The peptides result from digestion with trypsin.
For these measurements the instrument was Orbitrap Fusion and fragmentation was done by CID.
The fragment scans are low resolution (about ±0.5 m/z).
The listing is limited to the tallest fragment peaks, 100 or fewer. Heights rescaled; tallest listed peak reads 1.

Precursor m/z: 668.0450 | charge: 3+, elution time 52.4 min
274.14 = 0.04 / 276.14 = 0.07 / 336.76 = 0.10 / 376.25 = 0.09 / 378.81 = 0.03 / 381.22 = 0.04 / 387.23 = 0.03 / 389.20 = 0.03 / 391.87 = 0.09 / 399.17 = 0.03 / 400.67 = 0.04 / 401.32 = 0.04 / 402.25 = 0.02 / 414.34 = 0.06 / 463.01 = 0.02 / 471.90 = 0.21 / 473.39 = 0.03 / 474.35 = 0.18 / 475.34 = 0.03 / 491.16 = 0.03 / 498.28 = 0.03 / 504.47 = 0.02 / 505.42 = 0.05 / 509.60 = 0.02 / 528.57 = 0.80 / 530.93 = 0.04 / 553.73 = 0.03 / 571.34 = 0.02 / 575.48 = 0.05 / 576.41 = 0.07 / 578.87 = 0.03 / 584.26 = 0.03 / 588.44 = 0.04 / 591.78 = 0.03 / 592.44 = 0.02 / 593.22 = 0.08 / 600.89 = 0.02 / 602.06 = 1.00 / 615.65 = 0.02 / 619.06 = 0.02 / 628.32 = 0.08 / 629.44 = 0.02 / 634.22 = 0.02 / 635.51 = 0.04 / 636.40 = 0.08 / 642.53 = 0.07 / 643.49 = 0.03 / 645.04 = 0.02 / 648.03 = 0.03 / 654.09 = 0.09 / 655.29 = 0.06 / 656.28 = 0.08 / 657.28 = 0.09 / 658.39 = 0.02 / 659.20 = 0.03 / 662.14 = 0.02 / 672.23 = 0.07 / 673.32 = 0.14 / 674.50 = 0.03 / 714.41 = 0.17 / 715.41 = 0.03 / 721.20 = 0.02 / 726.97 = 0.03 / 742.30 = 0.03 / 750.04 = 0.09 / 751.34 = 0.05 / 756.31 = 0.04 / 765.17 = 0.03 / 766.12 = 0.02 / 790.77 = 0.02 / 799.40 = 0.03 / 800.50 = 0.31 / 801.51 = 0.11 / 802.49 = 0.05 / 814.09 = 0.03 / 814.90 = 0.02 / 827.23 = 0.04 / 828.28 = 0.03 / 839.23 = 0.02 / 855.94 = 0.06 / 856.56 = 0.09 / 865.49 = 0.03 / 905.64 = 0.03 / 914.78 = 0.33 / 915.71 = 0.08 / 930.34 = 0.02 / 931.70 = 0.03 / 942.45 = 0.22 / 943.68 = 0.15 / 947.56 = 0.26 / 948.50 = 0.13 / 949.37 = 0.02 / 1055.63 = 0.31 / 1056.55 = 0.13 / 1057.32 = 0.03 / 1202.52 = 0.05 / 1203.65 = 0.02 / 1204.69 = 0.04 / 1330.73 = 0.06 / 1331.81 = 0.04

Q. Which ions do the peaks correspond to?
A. 274.14 [y(2)+ +VR] | 387.23 [y(3)+ +L] | 474.35 [y(4)+ +S] | 336.76 [y(6)++ +PT] | 800.50 [y(7)+ +Q] | 947.56 [y(8)+ +F] | 530.93 [y(9)++ +L] | 588.44 [y(10)++ +D] | 642.53 [b(4)+] | 942.45 [b(7)+ +NAD] | 471.90 [b(7)++] | 1055.63 [b(8)+ +L] | 528.57 [b(8)++] | 602.06 [b(9)++ +F] | 1330.73 [b(10)+ +Q] | 714.41 [b(11)++ +P] | 914.78 [b(15)++] | 475.34 [y(4)+ 13C] | 643.49 [b(4)+ 13C] | 801.51 [y(7)+ 13C] | 948.50 [y(8)+ 13C] | 1056.55 [b(8)+ 13C] | 1331.81 [b(10)+ 13C]

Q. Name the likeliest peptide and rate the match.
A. [+229.1629]-ELGLNADLFQPTSLVR, 0.99

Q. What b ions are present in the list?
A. b4, b7, b8, b9, b10, b11 and b15.

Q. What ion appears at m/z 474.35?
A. m/z 474.35 represents y(4)+, namely the last 4 residues (SLVR), charge 1+.

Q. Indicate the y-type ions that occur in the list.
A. y2, y3, y4, y6, y7, y8, y9 and y10.

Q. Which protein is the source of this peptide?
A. E3 ubiquitin-protein ligase HECTD3 (HECTD3, Q5T447), residues 377 to 392.